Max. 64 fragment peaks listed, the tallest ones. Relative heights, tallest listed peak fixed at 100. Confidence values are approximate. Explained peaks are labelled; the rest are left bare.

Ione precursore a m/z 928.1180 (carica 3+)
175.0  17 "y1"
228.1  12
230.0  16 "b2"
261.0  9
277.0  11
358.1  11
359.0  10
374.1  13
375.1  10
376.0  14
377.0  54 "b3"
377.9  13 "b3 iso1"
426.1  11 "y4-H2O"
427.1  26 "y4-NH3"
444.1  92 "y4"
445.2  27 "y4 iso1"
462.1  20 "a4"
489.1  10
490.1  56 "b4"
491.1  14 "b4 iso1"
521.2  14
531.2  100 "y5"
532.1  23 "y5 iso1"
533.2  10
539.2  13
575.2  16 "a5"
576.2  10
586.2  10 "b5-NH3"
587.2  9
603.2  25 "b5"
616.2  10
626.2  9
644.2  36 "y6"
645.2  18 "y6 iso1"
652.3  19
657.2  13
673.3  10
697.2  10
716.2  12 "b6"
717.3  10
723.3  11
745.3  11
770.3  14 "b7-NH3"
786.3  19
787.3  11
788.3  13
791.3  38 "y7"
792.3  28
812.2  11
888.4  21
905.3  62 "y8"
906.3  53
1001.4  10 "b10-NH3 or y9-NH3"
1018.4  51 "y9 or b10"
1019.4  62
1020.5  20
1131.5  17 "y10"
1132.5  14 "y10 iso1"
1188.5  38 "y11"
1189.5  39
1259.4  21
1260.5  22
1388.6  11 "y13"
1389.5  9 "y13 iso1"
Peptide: NDM(ox)LILASSGTGAM(ox)EAGIINFLSPGDR
Confidence: almost certain
PTMs: oxidation on M3 and oxidation on M14; Chemical formula: C117H192N32O42S2; Monoisotopic mass: 2781.3313 Da; Error: +0.3 ppm; Matched intensity: 59%; Protein: Serine--glyoxylate transaminase (Tery_3167, Q10ZM9); Position in protein: 54-80; Neutral mass: 2781.332 Da; Order not shown by the fragments: N1-D2, A7-M14, E15-A16, P24-D26

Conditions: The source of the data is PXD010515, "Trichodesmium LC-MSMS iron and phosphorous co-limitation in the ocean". The sample comes from Trichodesmium erythraeum IMS101. The sample: strain: IMS101. The proteins underwent trypsin digestion. Measured on Orbitrap Fusion. Low-resolution MS/MS; allow 0.5 m/z on fragment masses.